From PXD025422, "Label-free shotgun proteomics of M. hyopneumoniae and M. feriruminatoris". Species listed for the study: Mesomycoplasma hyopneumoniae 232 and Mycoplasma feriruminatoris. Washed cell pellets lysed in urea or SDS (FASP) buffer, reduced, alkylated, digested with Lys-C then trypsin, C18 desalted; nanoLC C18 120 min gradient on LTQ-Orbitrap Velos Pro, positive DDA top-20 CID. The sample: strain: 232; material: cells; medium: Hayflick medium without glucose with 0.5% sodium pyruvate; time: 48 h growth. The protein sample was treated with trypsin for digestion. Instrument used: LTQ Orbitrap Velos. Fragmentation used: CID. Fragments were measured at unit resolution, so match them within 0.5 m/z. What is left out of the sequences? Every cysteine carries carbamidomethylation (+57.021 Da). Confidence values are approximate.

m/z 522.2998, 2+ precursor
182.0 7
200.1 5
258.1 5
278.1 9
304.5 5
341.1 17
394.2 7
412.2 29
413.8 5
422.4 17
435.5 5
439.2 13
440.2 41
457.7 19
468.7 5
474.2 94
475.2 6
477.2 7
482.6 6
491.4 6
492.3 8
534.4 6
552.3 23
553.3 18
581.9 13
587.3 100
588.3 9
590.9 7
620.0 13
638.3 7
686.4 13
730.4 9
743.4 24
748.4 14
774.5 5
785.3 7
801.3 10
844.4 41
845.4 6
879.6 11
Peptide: QATGVIPVMK (very high)
Formula: C46H82N12O13S; Precursor mass error: +0.5 ppm; Intensity explained: 65%; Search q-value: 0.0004; Precursor neutral mass: 1042.585 Da; Residues whose order the peaks leave open: Q1-A2, P7-V8, M9-K10
Peak annotations:
  278.1 y2+
  474.2 y4+
  587.3 y5+
  686.4 y6+
  743.4 y7+
  844.4 y8+
  200.1 b2+
  413.8 y8-H2O++
  182.0 b2-H2O+
  341.1 b4-NH3+
  439.2 b5-H2O+
  440.2 b5-NH3+
  552.3 b6-H2O+
  748.4 b8-H2O+
  475.2 y4+ iso1
  588.3 y5+ iso1
  845.4 y8+ iso1